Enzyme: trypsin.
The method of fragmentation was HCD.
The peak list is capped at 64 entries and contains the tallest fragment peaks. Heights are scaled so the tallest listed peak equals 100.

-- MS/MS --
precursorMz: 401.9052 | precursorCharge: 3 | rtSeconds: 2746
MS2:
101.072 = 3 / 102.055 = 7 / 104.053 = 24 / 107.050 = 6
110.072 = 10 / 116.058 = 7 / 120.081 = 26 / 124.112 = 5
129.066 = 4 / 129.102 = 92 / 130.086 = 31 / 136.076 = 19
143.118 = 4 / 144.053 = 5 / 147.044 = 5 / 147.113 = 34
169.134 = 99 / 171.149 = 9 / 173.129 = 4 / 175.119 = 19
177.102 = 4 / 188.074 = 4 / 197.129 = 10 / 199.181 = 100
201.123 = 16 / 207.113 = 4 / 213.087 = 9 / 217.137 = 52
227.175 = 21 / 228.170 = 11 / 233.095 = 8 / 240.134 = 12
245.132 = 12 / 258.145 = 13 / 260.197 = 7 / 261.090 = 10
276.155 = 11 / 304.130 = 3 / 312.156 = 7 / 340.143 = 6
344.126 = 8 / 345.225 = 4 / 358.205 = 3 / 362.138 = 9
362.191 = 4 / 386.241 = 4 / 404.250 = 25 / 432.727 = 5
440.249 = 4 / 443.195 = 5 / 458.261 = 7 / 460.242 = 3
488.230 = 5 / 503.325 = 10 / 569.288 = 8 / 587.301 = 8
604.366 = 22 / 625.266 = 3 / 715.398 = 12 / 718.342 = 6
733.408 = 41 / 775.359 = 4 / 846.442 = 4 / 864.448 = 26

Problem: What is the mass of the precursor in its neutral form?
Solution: (m/z − 1.00728) × 3 = 1202.694 Da.

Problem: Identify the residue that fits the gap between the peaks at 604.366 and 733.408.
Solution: Delta = 129.042; match: glutamate (E) (residue mass 129.043).

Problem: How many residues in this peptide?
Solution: Number of residues: 10.

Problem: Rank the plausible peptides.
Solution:
  LILMETVKEK (confident, 99%)

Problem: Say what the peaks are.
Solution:
147.11 → y1
276.16 → y2
404.25 → y3
604.37 → y5
733.41 → y6
864.45 → y7
432.73 → y7++
227.18 → b2
129.10 → y1-H2O
130.09 → y1-NH3
258.15 → y2-H2O
386.24 → y3-H2O
715.40 → y6-H2O
358.21 → y6-H2O++
846.44 → y7-H2O
199.18 → a2
173.13 → internal-TV-CO
201.12 → internal-TV
217.14 → internal-LM-CO
228.17 → internal-VK
233.10 → internal-ME-CO
245.13 → internal-LM
261.09 → internal-ME
344.13 → internal-MET-H2O
362.14 → internal-MET
458.26 → internal-ETVK
102.06 → imm E
104.05 → imm M

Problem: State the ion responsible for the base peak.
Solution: It is a2 at m/z 199.181: the first 2 residues (LI), charge 1+, minus CO.

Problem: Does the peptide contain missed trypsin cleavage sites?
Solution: Yes, 1: after K8.